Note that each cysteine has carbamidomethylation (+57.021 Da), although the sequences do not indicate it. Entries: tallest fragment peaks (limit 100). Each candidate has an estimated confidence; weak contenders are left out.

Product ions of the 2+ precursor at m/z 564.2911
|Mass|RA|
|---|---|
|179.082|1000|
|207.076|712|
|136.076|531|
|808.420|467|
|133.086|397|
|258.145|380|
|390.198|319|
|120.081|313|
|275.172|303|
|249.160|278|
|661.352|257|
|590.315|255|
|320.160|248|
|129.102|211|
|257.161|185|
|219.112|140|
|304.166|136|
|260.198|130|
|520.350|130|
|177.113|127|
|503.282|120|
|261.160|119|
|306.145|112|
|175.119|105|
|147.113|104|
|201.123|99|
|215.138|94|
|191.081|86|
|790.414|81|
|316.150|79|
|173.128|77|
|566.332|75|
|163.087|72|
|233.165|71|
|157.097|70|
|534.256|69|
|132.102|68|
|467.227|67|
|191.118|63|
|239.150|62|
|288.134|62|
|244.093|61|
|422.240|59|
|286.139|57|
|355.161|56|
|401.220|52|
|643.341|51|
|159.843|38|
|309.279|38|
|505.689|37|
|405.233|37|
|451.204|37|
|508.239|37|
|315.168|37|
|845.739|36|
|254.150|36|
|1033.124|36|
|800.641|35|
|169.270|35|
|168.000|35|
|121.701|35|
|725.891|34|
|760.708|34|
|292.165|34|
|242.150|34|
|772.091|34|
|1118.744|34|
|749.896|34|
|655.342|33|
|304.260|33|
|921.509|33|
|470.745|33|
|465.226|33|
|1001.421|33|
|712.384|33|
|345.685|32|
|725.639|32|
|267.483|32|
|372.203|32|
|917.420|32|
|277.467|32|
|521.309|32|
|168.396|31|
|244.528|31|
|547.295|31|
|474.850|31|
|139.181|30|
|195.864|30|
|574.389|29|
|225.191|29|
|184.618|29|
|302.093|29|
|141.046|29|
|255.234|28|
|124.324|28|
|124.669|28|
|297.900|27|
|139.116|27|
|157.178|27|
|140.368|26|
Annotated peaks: 120.081: imm F; 129.102: y1-H2O; 136.076: imm Y; 147.113: y1; 173.128: SL-CO internal; 179.082: a1; 191.118: FA-CO internal; 201.123: SL internal; 207.076: b1; 219.112: FA internal; 233.165: IF-CO internal; 244.093: DQ internal; 257.161: y2-H2O; 258.145: y2-NH3; 261.160: IF internal; 275.172: y2; 288.134: FAS-H2O internal; 292.165: a2; 306.145: FAS internal; 316.150: SLD internal; 320.160: b2; 390.198: y3; 467.227: b3; 503.282: y4; 590.315: y5; 643.341: y6-H2O; 661.352: y6; 790.414: y7-H2O; 808.420: y7; 921.509: y8
ID: (+43.01)-YIFASLDQK (0.99)
PTMs: carbamylation on the N-terminus
Mass error: +1.6 ppm
Matched intensity: 63%
Bond coverage: 8 of 8
Order taken from the database: none

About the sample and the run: Sampled organism(s): Homo sapiens. Sample details: clinical group: histologically normal; time: adult; material: monocytes; extract: basic reversed-phase peptide fractionation; method: basic reversed-phase fractionation, LTQ Orbitrap Elite; fraction: 20. Proteolysis: trypsin. Ion dissociation was performed by HCD.